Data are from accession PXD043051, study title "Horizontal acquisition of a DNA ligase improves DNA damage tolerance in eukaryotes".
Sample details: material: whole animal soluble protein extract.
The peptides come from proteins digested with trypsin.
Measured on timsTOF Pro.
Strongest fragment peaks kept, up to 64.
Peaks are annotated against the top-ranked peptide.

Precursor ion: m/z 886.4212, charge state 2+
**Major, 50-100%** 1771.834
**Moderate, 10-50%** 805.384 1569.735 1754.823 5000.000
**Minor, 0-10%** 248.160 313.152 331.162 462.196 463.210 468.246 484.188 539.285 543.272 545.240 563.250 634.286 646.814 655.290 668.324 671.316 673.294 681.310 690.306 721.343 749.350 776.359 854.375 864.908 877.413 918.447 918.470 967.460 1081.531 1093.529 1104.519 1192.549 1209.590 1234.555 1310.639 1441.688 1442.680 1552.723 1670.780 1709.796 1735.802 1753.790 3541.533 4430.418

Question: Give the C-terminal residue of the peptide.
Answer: K, lysine.

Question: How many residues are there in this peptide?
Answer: Its length is 15 residues.

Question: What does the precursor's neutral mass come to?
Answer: Neutral mass = 2 × (m/z − 1.00728) = 1770.828 Da.

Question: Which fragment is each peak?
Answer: 248.160 -> y2 +TK, 468.246 -> y4 +GY, 539.285 -> y5 +A, 668.324 -> y6 +E, 805.384 -> y7 +H, 918.470 -> y8 +L, 1081.531 -> y9 +Y, 1209.590 -> y10 +Q, 1310.639 -> y11 +T, 1441.688 -> y12 +M, 721.343 -> y12^2+, 1569.735 -> y13 +Q, 1670.780 -> y14 +T, 331.162 -> b3 +TTQ, 563.250 -> b5 +MT, 854.375 -> b7 +QY, 967.460 -> b8 +L, 1104.519 -> b9 +H, 681.310 -> b12^2+ +EAG, 646.814 -> y11-18^2+, 1552.723 -> y13-17, 313.152 -> b3-18, 545.240 -> b5-18, 673.294 -> b6-18, 877.413 -> precursor-18^2+, 1771.834 -> precursor

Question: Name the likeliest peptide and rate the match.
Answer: TTQMTQYLHEAGYTK [firm, 99%]

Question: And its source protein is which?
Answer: RNA helicase (EDS130_LOCUS12151, A0A814CVN7, Adineta ricciae), residues 489 to 503 (shared; other genes: 2).

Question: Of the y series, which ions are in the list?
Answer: y2, y4, y5, y6, y7, y8, y9, y10, y11, y12, y13 and y14.

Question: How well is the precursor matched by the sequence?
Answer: The m/z should be 886.4196 in theory, so the error is +1.8 ppm.

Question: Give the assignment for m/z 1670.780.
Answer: Peak m/z 1670.780 -> y14: the last 14 residues (TQMTQYLHEAGYTK), charge 1+.